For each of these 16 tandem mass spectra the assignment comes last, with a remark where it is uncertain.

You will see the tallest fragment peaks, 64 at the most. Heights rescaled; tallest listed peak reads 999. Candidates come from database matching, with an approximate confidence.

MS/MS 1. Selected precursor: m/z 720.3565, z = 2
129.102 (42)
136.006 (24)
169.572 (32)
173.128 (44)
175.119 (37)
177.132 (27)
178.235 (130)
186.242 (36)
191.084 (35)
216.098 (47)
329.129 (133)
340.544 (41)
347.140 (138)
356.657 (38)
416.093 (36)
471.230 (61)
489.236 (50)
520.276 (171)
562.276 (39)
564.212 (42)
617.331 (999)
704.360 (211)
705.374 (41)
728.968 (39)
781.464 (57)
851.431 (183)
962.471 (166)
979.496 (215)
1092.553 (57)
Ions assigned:
- 129.102: y1-H2O+
- 191.084: a2+
- 216.098: internal SQ
- 329.129: b3-H2O+
- 347.140: b3+
- 520.276: y4+
- 617.331: y5+
- 704.360: y6+
- 851.431: y7+
- 962.471: y8-NH3+
- 979.496: y8+
- 1092.553: y9+
Rank 1: MSQIQFSPPFEK via the M+1 peak - very strong
Mods: none
Monoisotopic mass: 1437.6962 Da
Intensity explained: 76%
Bonds covered: 6 of 11
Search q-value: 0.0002
Precursor neutral mass: 1438.698 Da (M+1 peak)

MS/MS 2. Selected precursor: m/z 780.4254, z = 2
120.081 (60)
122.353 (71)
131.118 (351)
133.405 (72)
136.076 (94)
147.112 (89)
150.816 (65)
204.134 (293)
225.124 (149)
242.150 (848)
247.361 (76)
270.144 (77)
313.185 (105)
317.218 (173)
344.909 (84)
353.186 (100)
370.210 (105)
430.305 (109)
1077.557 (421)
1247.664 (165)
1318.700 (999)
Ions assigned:
- 147.112: y1+
- 204.134: y2+
- 225.124: b2-NH3+
- 242.150: b2+
- 313.185: b3+
- 317.218: y3+
- 353.186: b4-NH3+
- 370.210: b4+
- 430.305: y4+
- 1077.557: y10+
- 1247.664: y12+
- 1318.700: y13+
Rank 1: LQAGIEAW[+31.9898]TGALLGK - moderate
Precursor neutral mass: 1558.836 Da

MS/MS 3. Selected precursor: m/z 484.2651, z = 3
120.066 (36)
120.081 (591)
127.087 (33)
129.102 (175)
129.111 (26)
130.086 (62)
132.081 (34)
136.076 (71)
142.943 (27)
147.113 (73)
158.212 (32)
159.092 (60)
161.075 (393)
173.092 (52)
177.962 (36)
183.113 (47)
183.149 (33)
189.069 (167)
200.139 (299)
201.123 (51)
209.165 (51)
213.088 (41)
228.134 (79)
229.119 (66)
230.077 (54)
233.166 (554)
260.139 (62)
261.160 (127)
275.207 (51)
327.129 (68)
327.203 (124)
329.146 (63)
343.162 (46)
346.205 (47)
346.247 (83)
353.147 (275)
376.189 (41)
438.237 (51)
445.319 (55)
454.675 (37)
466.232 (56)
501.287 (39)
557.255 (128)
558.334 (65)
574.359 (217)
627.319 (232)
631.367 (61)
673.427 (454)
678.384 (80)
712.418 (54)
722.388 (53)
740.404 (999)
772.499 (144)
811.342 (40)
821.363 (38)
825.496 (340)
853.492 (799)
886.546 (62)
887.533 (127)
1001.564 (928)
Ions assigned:
- 120.081: F immonium
- 129.102: y1-H2O+
- 130.086: y1-NH3+
- 147.113: y1+
- 161.075: a2+
- 189.069: b2+
- 275.207: y2+
- 329.146: internal DNV
- 343.162: internal IDN
- 346.247: y3+
- 376.189: internal FID
- 445.319: y4+
- 501.287: y9++
- 574.359: y5+
- 631.367: y11++
- 673.427: y6+
- 772.499: y7+
- 886.546: y8+
- 1001.564: y9+
Rank 1: GMFIDNVVEVAKK via the M+1 peak - very strong
Mods: none
Monoisotopic mass: 1448.7697 Da
Intensity explained: 40%
Bonds covered: 10 of 12
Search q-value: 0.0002
Organism: Trichoplusia ni
Precursor neutral mass: 1449.773 Da (M+1 peak)

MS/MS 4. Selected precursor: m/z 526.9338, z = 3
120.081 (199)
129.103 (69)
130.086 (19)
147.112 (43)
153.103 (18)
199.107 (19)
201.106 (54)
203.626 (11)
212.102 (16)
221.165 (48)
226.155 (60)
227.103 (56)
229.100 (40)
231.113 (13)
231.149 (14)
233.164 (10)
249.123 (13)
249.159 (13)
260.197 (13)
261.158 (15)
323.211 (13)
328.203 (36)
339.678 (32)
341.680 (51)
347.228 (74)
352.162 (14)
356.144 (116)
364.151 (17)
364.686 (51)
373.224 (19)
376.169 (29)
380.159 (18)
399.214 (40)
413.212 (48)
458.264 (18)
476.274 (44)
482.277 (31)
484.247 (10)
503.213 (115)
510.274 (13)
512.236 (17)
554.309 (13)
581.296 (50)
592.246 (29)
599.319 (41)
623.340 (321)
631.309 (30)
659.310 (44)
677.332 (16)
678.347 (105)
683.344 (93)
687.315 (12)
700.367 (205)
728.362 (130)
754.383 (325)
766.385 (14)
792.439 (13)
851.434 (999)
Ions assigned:
- 120.081: F immonium
- 129.103: y1-H2O+
- 130.086: y1-NH3+
- 147.112: y1+
- 153.103: b3-H2O++
- 199.107: internal PE-CO
- 201.106: internal PM-CO
- 226.155: b2+
- 227.103: internal PE
- 229.100: internal PM
- 260.197: y2+
- 323.211: b3+
- 347.228: y3+
- 356.144: internal PEE
- 364.151: internal FES
- 364.686: b6++
- 376.169: internal FPM
- 413.212: b7++
- 458.264: y4-H2O+
- 476.274: y4+
- 503.213: internal PEEF
- 581.296: b5+
- 592.246: internal PMFES
- 623.340: y5+
- 677.332: y11++
- 700.367: a6+
- 728.362: b6+
- 754.383: y6+
- 851.434: y7+
Rank 1: PKPEEFPMFESLK - very strong
Mods: none
Monoisotopic mass: 1577.7800 Da
Intensity explained: 80%
Bonds covered: 10 of 12
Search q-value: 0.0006
Organism: Trichoplusia ni
Precursor neutral mass: 1577.780 Da

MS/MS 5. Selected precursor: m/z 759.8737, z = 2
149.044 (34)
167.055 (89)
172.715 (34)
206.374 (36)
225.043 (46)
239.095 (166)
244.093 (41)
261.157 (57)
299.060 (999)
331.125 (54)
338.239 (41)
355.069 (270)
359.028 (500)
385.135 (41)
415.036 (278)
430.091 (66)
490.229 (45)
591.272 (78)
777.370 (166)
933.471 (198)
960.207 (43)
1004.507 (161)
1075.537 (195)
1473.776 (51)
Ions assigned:
- 261.157: y2+
- 331.125: internal SNE
- 490.229: y4+
- 591.272: y5+
- 777.370: y7+
- 933.471: y9+
- 1004.507: y10+
- 1075.537: y11+
Rank 1: LSNEAAGVSVTNN[+0.9840]NK - moderate; else LSNEAAGVSVTN[+0.9840]NNK - very weak
The peaks do not settle the modification site.
Organism: Trichoplusia ni
Precursor neutral mass: 1517.733 Da

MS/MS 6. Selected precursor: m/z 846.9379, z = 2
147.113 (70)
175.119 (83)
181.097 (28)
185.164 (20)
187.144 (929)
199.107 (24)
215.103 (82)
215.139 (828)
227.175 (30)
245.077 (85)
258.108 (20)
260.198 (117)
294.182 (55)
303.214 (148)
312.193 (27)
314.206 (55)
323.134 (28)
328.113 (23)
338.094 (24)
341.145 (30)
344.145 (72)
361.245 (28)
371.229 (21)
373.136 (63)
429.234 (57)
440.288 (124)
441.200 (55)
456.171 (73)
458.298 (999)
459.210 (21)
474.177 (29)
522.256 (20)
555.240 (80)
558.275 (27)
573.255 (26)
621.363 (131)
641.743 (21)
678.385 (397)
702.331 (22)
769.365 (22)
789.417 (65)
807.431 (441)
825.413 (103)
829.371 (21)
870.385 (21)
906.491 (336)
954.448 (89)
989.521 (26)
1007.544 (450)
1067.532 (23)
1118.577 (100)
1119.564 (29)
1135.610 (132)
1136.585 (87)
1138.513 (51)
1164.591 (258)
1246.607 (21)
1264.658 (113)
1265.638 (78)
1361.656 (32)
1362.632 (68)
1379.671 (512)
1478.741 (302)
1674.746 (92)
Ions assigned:
- 147.113: y1+
- 181.097: internal PT-H2O
- 187.144: a2+
- 199.107: internal PT
- 215.103: internal VD
- 215.139: b2+
- 245.077: internal DE
- 258.108: internal EQ
- 260.198: y2+
- 294.182: internal PTI-H2O
- 312.193: internal PTI
- 314.206: b3+
- 344.145: internal VDE
- 361.245: y3+
- 373.136: internal DEQ
- 429.234: b4+
- 440.288: y4-H2O+
- 458.298: y4+
- 558.275: b5+
- 621.363: y5+
- 678.385: y6+
- 769.365: b7-H2O+
- 789.417: y7-H2O+
- 807.431: y7+
- 906.491: y8+
- 989.521: y9-H2O+
- 1007.544: y9+
- 1118.577: y10-NH3+
- 1135.610: y10+
- 1264.658: y11+
- 1361.656: y12-H2O+
- 1362.632: y12-NH3+
- 1379.671: y12+
- 1478.741: y13+
Rank 1: TLVDEQTVEGYPTIK - strong; else TLVDEQTVDAYPTIK - very weak
The evidence is split between these peptides.
Mods: none
Monoisotopic mass: 1691.8618 Da
Intensity explained: 81%
Bonds covered: 13 of 14
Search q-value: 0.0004
Organism: Trichoplusia ni
Precursor neutral mass: 1691.861 Da

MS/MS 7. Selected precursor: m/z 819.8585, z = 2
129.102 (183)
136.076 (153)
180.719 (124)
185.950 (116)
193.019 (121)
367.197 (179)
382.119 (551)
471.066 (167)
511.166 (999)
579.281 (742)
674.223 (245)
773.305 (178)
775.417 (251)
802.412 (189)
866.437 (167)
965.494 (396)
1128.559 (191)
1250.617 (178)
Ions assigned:
- 129.102: y1-H2O+
- 136.076: Y immonium
- 367.197: y3+
- 382.119: b3+
- 511.166: b4+
- 579.281: y5+
- 674.223: b5+
- 773.305: b6+
- 866.437: y8+
- 965.494: y9+
- 1128.559: y10+
Rank 1: C[+39.9949]THEYVSVTPDGYK - weak
Precursor neutral mass: 1637.702 Da

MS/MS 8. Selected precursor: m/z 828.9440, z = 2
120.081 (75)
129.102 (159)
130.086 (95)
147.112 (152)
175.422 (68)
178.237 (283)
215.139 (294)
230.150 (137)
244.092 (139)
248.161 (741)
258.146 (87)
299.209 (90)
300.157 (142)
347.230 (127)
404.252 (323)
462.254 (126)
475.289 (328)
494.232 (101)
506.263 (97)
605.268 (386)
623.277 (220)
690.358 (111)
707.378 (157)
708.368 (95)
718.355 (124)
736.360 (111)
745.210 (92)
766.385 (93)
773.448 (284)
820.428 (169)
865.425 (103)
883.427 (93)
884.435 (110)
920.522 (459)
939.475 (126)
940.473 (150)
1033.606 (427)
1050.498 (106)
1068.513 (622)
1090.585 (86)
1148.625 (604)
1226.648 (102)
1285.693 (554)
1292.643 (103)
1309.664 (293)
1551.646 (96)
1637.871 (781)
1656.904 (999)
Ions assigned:
- 120.081: F immonium
- 129.102: y1-H2O+
- 130.086: y1-NH3+
- 147.112: y1+
- 215.139: a2+
- 230.150: y2-H2O+
- 248.161: y2+
- 258.146: internal GVT
- 300.157: b3+
- 347.230: y3+
- 404.252: y4+
- 475.289: y5+
- 605.268: b6-H2O+
- 623.277: b6+
- 707.378: y14++
- 708.368: a7+
- 718.355: b7-H2O+
- 736.360: b7+
- 773.448: y8+
- 865.425: b8-H2O+
- 883.427: b8+
- 884.435: b8+ isotope
- 920.522: y9+
- 1033.606: y10+
- 1050.498: b10-H2O+
- 1068.513: b10+
- 1148.625: y11+
- 1285.693: y12+
- 1292.643: b13-NH3+
- 1309.664: b13+
Rank 1: EIGAHDLFGQIAGVTK via the M+1 peak - very strong
Mods: none
Monoisotopic mass: 1654.8679 Da
Intensity explained: 67%
Bonds covered: 13 of 15
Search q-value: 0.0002
Organism: Trichoplusia ni
Precursor neutral mass: 1655.873 Da (M+1 peak)

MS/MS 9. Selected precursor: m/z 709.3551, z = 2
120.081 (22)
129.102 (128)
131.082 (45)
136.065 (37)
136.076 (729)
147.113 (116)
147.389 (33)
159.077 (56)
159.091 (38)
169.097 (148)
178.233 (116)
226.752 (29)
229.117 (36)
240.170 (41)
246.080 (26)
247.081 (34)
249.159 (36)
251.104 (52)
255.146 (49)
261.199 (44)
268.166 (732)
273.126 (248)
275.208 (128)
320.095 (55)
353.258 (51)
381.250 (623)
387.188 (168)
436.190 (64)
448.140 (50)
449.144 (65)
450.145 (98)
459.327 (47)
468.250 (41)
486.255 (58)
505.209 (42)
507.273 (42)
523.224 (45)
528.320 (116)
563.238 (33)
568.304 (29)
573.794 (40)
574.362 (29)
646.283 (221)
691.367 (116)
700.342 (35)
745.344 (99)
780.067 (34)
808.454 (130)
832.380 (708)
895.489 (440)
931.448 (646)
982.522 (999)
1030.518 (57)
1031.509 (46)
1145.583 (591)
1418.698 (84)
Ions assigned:
- 120.081: F immonium
- 129.102: y1-H2O+
- 136.076: Y immonium
- 147.113: y1+
- 251.104: internal YS
- 273.126: b2+
- 275.208: y2+
- 436.190: b3+
- 459.327: y4+
- 505.209: b4-H2O+
- 523.224: b4+
- 808.454: y7+
- 895.489: y8+
- 982.522: y9+
- 1145.583: y10+
Rank 1: [+27.9949]-MLYSSSFDALKK - moderate
Precursor neutral mass: 1416.696 Da

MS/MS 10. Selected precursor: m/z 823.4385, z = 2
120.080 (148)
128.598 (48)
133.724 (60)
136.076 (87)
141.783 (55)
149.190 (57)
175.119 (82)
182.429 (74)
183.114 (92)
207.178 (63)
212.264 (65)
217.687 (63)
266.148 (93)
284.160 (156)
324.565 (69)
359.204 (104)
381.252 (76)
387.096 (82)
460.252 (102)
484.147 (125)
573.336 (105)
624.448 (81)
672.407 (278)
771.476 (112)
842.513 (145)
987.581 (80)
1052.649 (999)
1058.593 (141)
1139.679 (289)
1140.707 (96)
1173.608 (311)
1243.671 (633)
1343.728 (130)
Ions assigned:
- 120.080: F immonium
- 175.119: y1+
- 359.204: y3+
- 381.252: internal PLAV
- 460.252: y4+
- 573.336: y5+
- 672.407: y6+
- 771.476: y7+
- 842.513: y8+
- 1052.649: y10+
- 1139.679: y11+
Rank 1: EDFNSPLAVVITPSR via the M+1 peak - very strong
Mods: none
Monoisotopic mass: 1643.8519 Da
Intensity explained: 48%
Bonds covered: 9 of 14
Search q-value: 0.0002
Organism: Trichoplusia ni
Precursor neutral mass: 1644.862 Da (M+1 peak)

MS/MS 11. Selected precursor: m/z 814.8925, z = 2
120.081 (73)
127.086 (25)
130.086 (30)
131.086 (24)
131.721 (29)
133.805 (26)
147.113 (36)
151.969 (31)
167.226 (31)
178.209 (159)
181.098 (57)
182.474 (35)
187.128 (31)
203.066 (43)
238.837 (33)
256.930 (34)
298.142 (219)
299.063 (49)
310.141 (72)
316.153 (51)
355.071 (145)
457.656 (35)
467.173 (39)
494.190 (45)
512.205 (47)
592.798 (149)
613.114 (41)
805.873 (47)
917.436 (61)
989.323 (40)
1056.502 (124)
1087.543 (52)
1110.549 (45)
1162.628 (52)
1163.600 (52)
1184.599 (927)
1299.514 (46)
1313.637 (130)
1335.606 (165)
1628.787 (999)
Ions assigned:
- 120.081: F immonium
- 130.086: y1-NH3+
- 147.113: y1+
- 203.066: b2+
- 298.142: b3-H2O+
- 316.153: b3+
- 592.798: y11++
- 917.436: y8+
- 1087.543: y10+
- 1184.599: y11+
- 1313.637: y12+
- 1335.606: b13+
- 1628.787: parent+
Rank 1: DSIEPAVAESLSNFK plus a sodium ion in place of a proton (+21.982 Da), site not determined - strong
Organism: Trichoplusia ni
Precursor neutral mass: 1627.770 Da

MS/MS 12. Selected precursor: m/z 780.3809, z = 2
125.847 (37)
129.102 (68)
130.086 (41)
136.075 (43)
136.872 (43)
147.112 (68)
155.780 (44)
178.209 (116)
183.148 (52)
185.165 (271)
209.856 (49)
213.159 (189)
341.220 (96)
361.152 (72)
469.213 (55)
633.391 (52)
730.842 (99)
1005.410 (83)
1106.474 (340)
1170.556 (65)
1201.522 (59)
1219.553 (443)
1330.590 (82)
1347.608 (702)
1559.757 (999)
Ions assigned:
- 129.102: y1-H2O+
- 130.086: y1-NH3+
- 136.075: Y immonium
- 147.112: y1+
- 185.165: a2+
- 213.159: b2+
- 341.220: b3+
- 730.842: y13++
- 1005.410: y9+
- 1106.474: y10+
- 1170.556: b10+
- 1201.522: y11-H2O+
- 1219.553: y11+
- 1330.590: y12-NH3+
- 1347.608: y12+
- 1559.757: parent+
Rank 1: VLQLTSYVEDGGEK with a sodium ion in place of a proton (+21.982 Da); the site is not settled - strong
Precursor neutral mass: 1558.747 Da

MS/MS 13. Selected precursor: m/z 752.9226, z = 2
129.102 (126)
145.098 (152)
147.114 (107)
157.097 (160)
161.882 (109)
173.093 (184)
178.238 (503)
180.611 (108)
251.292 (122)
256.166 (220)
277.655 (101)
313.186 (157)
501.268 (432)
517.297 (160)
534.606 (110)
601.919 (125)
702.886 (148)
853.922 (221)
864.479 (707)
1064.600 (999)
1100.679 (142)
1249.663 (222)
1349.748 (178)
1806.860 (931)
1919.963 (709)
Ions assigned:
- 129.102: a1+
- 147.114: y1+
- 157.097: b1+
- 256.166: b2+
- 313.186: b3+
- 517.297: y4+
- 864.479: y7+
- 1064.600: y9+
- 1249.663: y11+
Rank 1: [+43.0058]-LVGQSIIAYLQEK - strong
Mods: carbamylation on the N-terminus
Monoisotopic mass: 1503.8297 Da
Intensity explained: 40%
Bonds covered: 7 of 12
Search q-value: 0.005
Precursor neutral mass: 1503.831 Da

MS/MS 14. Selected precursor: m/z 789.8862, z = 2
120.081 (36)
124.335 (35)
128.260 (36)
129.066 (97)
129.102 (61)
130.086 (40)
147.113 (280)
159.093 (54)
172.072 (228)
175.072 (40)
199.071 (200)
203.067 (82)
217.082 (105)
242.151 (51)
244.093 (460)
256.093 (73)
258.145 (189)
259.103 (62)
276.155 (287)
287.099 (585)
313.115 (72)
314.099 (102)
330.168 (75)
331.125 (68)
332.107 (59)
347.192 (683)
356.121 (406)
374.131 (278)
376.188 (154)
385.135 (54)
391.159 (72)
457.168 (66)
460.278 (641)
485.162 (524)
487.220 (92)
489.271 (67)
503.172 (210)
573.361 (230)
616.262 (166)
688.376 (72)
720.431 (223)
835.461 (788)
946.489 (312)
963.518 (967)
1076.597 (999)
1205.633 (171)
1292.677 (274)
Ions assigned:
- 120.081: F immonium
- 129.102: y1-H2O+
- 130.086: y1-NH3+
- 147.113: y1+
- 172.072: b2+
- 175.072: internal DS-CO
- 199.071: internal SE-H2O
- 203.067: internal DS
- 217.082: internal SE
- 242.151: internal LQ
- 244.093: internal QD
- 258.145: y2-H2O+
- 259.103: a3+
- 276.155: y2+
- 287.099: b3+
- 314.099: internal DSE-H2O
- 330.168: y3-NH3+
- 332.107: internal DSE
- 347.192: y3+
- 356.121: b4-H2O+
- 374.131: b4+
- 376.188: internal DFL
- 391.159: internal QDF
- 460.278: y4+
- 485.162: b5-H2O+
- 489.271: internal DFLL
- 503.172: b5+
- 573.361: y5+
- 616.262: b6+
- 720.431: y6+
- 835.461: y7+
- 946.489: y8-NH3+
- 963.518: y8+
- 1076.597: y9+
- 1205.633: y10+
- 1292.677: y11+
Rank 1: [+43.0058]-GADSELQDFLLAEK - strong
Mods: carbamylation on the N-terminus
Monoisotopic mass: 1577.7573 Da
Intensity explained: 93%
Bonds covered: 12 of 13
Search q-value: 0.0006
Organism: Spodoptera frugiperda
Precursor neutral mass: 1577.758 Da

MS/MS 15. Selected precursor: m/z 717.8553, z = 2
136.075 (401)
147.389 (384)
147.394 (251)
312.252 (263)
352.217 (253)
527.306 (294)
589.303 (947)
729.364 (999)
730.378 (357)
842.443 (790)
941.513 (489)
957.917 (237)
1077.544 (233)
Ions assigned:
- 136.075: Y immonium
- 527.306: y4+
- 729.364: y6+
- 842.443: y7+
- 941.513: y8+
Rank 1: EAYEVLSDSHKR via the M+1 peak - strong
Mods: none
Monoisotopic mass: 1432.6947 Da
Intensity explained: 50%
Bonds covered: 4 of 11
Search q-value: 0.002
Precursor neutral mass: 1433.696 Da (M+1 peak)

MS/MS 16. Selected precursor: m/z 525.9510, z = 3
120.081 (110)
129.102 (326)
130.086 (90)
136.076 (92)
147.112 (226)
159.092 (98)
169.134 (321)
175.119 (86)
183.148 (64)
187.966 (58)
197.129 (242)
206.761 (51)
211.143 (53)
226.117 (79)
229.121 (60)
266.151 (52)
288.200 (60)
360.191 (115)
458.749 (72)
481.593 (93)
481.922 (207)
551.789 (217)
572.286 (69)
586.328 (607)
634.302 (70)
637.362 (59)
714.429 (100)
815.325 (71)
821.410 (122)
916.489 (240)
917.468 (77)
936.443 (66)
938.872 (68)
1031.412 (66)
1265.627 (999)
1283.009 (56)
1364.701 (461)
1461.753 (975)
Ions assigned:
- 136.076: Y immonium
- 159.092: W immonium
- 169.134: internal PV-CO
- 175.119: y1+
- 183.148: a2+
- 197.129: internal PV
- 211.143: b2+
- 360.191: internal PVY
- 458.749: y8++
- 551.789: y9++
- 586.328: y5+
- 714.429: y6+
- 916.489: y8+
- 1265.627: y10+
- 1364.701: y11+
- 1461.753: y12+
Rank 1: IPVYWSDKPTNVR via the M+1 peak - very strong
Mods: none
Monoisotopic mass: 1573.8253 Da
Intensity explained: 69%
Bonds covered: 8 of 12
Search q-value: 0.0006
Organism: Trichoplusia ni
Precursor neutral mass: 1574.831 Da (M+1 peak)

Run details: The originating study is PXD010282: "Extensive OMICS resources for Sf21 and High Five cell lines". The study covers Spodoptera frugiperda and Trichoplusia ni. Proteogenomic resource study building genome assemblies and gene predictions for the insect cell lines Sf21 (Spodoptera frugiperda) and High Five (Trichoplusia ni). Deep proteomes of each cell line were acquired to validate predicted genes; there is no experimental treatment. Protease used: trypsin. Processing: isotope clusters collapsed and converted to charge 1; other peaks left as measured.